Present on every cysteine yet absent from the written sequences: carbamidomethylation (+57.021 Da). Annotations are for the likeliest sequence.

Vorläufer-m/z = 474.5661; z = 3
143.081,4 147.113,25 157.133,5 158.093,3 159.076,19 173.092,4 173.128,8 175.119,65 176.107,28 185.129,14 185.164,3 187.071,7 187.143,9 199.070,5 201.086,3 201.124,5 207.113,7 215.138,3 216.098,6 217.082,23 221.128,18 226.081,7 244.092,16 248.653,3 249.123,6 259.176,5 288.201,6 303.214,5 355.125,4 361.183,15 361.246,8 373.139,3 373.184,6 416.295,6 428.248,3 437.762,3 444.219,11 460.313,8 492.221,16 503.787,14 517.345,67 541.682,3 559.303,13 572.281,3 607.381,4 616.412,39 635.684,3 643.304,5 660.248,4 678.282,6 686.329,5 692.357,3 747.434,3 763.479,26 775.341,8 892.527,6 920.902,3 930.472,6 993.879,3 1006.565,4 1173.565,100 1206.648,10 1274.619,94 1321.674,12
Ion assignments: y1 +R at 175.119 | y3 +AD at 361.183 | y4 +M at 492.221 | y6 +GE at 678.282 | y7 +P at 775.341 | y10 +LRE at 1173.565 | y11 +T at 1274.619 | b2 +FT at 249.123 | b8 at 930.472 | y1-17 at 158.093 | a2 at 221.128 | int. GE-28 at 159.076 | int. GE at 187.071 | int. TL-28 at 187.143 | int. TL at 215.138
Potential peptides:
1) FTLREPGEMADR, probability 0.99
PTMs: none | Elemental formula: C60H96N18O20S | Theoretical neutral mass: 1420.6769 Da | Precursor mass error: -0.3 ppm | Intensity explained: 45% | Species: Caenorhabditis elegans | Order not shown by the fragments: L3-E5, G7-E8, A10-D11

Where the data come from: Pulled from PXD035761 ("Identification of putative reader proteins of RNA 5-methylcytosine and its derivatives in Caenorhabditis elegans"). Derived from Caenorhabditis elegans. Sample conditions: material: whole worm lysate, RNA bait pulldown; time: gravid adult; medium: NGM plates with E. coli HB101. The protein sample was treated with trypsin for digestion. The instrument used was Q Exactive. Where isotope peaks gave a fragment's charge, it was converted to its singly charged m/z.